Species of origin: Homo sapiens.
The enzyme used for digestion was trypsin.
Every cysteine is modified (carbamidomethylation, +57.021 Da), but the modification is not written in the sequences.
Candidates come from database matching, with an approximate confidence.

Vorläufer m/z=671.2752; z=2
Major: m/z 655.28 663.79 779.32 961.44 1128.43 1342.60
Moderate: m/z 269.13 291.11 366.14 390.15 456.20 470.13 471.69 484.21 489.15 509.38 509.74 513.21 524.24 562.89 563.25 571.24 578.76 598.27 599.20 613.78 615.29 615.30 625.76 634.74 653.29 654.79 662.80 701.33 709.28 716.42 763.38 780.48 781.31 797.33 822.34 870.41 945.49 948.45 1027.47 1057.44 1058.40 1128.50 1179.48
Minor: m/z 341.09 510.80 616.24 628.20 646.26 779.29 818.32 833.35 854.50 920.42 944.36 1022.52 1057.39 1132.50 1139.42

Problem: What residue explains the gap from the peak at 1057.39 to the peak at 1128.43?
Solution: For a gap of 71.04, the match is alanine (A), with residue mass 71.04.

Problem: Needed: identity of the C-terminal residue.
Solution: K = lysine.

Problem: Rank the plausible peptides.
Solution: NVADYYPEY[+79.9663]K (99%)

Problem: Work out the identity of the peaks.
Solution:
ion	m/z
y2	390.15
y4	616.24
y5	779.29
y6++	471.69
y7	1057.39
y8	1128.43
b5	563.25
y4-NH3	599.20
b6-NH3	709.28